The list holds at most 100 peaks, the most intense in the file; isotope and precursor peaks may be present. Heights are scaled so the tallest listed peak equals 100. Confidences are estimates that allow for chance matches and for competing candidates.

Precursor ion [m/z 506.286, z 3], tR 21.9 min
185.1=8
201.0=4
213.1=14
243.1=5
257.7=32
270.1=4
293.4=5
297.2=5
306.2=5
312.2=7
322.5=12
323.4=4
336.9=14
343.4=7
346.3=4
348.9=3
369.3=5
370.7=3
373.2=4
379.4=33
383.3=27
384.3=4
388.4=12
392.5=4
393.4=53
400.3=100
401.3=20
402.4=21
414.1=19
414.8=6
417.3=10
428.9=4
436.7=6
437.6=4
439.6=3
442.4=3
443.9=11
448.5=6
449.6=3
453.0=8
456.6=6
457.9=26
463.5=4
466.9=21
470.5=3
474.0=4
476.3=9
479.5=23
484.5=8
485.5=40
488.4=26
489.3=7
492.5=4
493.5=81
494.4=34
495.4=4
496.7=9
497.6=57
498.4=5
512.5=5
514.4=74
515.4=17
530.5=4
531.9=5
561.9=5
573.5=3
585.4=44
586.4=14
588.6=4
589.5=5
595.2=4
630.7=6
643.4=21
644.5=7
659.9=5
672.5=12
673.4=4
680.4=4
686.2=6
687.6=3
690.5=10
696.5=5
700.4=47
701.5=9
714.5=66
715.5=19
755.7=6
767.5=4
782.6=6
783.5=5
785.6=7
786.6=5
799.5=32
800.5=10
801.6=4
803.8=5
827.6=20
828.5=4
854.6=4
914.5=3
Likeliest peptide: EKHVPVIEAPAQAK 99%
Mods: none
Bond coverage: 7 of 13
Precursor neutral mass: 1515.836 Da
Residues whose order the peaks leave open: E1-H3, V4-V6, Q12-K14
Marked peaks: 257.7 (y5++), 346.3 (y3+), 393.4 (b7-H2O++), 402.4 (b7++), 417.3 (y4+), 466.9 (b8++), 476.3 (b4-H2O+), 493.5 (b9-H2O++), 514.4 (y5+), 515.4 (y5+ isotope), 561.9 (y11++), 585.4 (y6+), 672.5 (b6-H2O+), 690.5 (b6+), 714.5 (y7+), 715.5 (y7+ isotope), 827.6 (y8+), 828.5 (y8+ isotope)

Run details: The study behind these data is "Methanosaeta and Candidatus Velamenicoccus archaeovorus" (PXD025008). Experimental condition: run type: fraction series; organism: Methanosaeta and Candidatus Velamenicoccus archaeovorus (enrichment culture); material: cells; medium: methanogenic medium with limonene as carbon source; fraction: gel slice 10. Protein digestion was performed with trypsin. Mass spectrometer LTQ Orbitrap Velos, fragmentation CID. Fragment m/z values are accurate only to about 0.5.